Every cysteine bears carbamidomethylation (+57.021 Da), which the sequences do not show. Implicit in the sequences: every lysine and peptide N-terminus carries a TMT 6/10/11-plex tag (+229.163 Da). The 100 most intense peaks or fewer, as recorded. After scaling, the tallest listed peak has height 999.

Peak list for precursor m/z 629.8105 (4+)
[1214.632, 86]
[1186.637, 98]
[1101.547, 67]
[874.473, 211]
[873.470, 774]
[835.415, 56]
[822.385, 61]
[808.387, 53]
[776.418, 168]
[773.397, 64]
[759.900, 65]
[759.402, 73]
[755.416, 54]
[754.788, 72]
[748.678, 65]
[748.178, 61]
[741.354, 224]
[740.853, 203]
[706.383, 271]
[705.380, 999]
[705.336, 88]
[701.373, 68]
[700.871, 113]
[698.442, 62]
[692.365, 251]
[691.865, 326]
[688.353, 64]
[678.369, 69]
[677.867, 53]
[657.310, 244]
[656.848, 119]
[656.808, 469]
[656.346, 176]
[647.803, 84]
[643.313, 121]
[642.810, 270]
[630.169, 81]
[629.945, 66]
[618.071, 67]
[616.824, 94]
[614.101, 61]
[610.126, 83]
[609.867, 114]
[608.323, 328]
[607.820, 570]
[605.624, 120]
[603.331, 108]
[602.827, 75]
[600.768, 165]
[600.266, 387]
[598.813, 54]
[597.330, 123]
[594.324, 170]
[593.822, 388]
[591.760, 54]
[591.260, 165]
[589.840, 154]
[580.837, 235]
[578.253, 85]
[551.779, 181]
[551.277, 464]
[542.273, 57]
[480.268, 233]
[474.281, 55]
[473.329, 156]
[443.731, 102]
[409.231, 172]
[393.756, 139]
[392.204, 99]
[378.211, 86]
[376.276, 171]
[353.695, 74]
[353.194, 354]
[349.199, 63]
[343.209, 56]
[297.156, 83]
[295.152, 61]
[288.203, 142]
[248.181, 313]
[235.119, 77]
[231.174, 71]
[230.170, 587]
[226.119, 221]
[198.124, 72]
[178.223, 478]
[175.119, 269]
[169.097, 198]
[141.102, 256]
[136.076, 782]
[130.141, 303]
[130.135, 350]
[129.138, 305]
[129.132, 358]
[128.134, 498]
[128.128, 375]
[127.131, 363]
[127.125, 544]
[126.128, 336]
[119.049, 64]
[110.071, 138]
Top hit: YRHS[+79.9663]MTNLPAYPAPQAPHR
Estimated confidence: high, 99%
Runners-up: nothing close
Mods: phosphorylation on S4; Formula: C106[13C]4H168N32[15N]O31PS; Explained intensity: 74%; Bond coverage: 10 of 18
Peak assignments:
- 110.071: imm(H)
- 126.128: reporter ion
- 127.125: reporter ion
- 127.131: reporter ion
- 128.128: reporter ion
- 128.134: reporter ion
- 129.132: reporter ion
- 129.138: reporter ion
- 130.135: reporter ion
- 130.141: reporter ion
- 136.076: imm(Y)
- 141.102: internal PA-28
- 169.097: internal PA
- 175.119: y1
- 198.124: internal PQ-28
- 226.119: internal PQ
- 230.170: tag ion
- 231.174: tag ion 13C
- 235.119: internal PH
- 295.152: y2-17
- 297.156: internal APQ
- 353.194: y6(2+)
- 353.695: y6(2+) 13C
- 378.211: b4-98(2+)
- 392.204: y3-17
- 409.231: y3
- 443.731: b5-98(2+)
- 480.268: y4
- 551.277: b7-98(2+)
- 551.779: b7-98(2+) 13C
- 591.260: b7-18(2+)
- 591.760: b7-18(2+) 13C
- 600.266: b7(2+)
- 600.768: b7(2+) 13C
- 607.820: b8-98(2+)
- 608.323: b8-98(2+) 13C
- 647.803: b8-18(2+)
- 656.346: b9-98(2+)
- 656.808: b8(2+)
- 656.848: b9-98(2+) 13C
- 657.310: b8(2+) 13C
- 688.353: y6-17
- 691.865: b10-98(2+)
- 692.365: b10-98(2+) 13C
- 705.336: b9(2+)
- 705.380: y6
- 706.383: y6 13C
- 740.853: b10(2+)
- 741.354: b10(2+) 13C
- 755.416: b4-98
- 773.397: b11-98(2+)
- 776.418: y7
- 822.385: b11(2+)
- 873.470: y8
- 874.473: y8 13C
- 1101.547: b7-98
- 1214.632: b8-98

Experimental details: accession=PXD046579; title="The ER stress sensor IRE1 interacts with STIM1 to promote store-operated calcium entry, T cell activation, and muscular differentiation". The sample material stems from Mus musculus. Recorded for this sample: strain: mouse embryonic fibroblasts; material: cells; medium: 25 mM glucose medium; extract: Fe-NTA phosphopeptide enrichment; mixed genotypes: IRE1 knockout and IRE1 knockout with IRE1-HA re-expression. Digestion: trypsin. Acquired on Orbitrap Fusion Lumos with HCD.